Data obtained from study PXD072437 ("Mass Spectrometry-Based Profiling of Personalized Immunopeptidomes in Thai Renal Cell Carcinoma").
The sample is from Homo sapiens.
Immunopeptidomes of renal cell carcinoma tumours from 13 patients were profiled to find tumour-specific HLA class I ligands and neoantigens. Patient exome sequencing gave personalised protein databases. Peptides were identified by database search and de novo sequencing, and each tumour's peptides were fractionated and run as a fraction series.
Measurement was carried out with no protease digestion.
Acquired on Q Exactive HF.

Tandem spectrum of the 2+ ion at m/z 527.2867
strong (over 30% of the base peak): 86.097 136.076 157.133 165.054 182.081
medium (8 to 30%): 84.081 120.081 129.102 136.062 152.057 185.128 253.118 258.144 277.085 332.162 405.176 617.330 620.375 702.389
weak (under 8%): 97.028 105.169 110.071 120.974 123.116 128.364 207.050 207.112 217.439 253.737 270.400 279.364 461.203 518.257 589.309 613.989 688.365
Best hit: AIM(+15.99)EKLVAY
Match confidence: secure, 99%
Could also be: none close
Chemical formula: C48H80N10O14S | Monoisotopic mass: 1052.5576 Da | Explained intensity: 70% | Cleavages seen: 7 of 8 | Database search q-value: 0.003 | Source protein: Aromatic-L-amino-acid decarboxylase (DDC, P20711) | Protein positions: 178-186 | Protein's organism: Homo sapiens | Neutral mass: 1052.559 Da | Stretches of unproven order: A1-I2
Ions assigned: 157.133 -> a2, 86.097 -> immonium L/I, 182.081 -> y1, 136.076 -> immonium Y, 253.118 -> y2, 84.081 -> immonium K-NH3, 185.128 -> b2, 332.162 -> b3, 277.085 -> internal-M(+15.99)E, 702.389 -> b6, 258.144 -> internal-EK, 405.176 -> internal-M(+15.99)EK, 461.203 -> b4, 589.309 -> b5